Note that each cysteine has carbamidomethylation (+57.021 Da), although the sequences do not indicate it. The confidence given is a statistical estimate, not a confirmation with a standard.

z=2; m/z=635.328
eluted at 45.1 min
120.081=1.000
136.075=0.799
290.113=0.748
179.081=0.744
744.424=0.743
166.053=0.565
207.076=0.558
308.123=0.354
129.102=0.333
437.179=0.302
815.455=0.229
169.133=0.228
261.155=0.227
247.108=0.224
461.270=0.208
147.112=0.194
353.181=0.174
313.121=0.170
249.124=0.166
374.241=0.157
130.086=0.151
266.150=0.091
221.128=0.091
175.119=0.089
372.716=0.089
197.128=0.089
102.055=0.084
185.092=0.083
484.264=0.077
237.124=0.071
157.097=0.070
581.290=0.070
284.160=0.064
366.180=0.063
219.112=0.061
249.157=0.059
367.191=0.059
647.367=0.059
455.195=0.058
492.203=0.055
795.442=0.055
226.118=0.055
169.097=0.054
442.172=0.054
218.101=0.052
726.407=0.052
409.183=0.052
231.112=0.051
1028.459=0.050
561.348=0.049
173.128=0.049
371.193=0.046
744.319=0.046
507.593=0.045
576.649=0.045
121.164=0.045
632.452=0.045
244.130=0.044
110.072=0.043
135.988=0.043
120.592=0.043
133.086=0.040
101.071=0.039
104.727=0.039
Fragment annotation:
- 147.112: y1 +K
- 261.155: y2 +N
- 374.241: y3 +L
- 461.270: y4 +S
- 647.367: y6 +SV
- 744.424: y7 +P
- 372.716: y7^2
- 815.455: y8 +A
- 207.076: b1 +(carb)-Y
- 308.123: b2 +T
- 455.195: b3 +F
- 129.102: y1-H2O
- 130.086: y1-NH3
- 244.130: y2-NH3
- 726.407: y7-H2O
- 290.113: b2-H2O
- 437.179: b3-H2O
- 179.081: a1
- 157.097: internal PS-CO
- 169.097: internal AP
- 185.092: internal PS
- 219.112: internal FA
- 221.128: internal TF-CO
- 231.112: internal TF-H2O
- 249.124: internal TF
- 266.150: internal PSV-H2O
- 284.160: internal PSV
- 371.193: internal PSVS
- 120.081: immonium F
- 136.075: immonium Y
Top candidate: (carb)-YTFAPSVSLNK (confident, 99%)
Monoisotopic mass: 1268.6401 Da | Bonds covered: 9 of 10 | Species: Homo sapiens | Stretches of unproven order: S6-V7

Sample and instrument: Species: Homo sapiens. The sample: material: lung tissue; clinical group: lung squamous cell carcinoma tumor; method: label-free LC-MS/MS, Q Exactive, basic reversed-phase fractionation; fraction: bRPLC fraction 10. Digest: trypsin. Precursors were fragmented using HCD.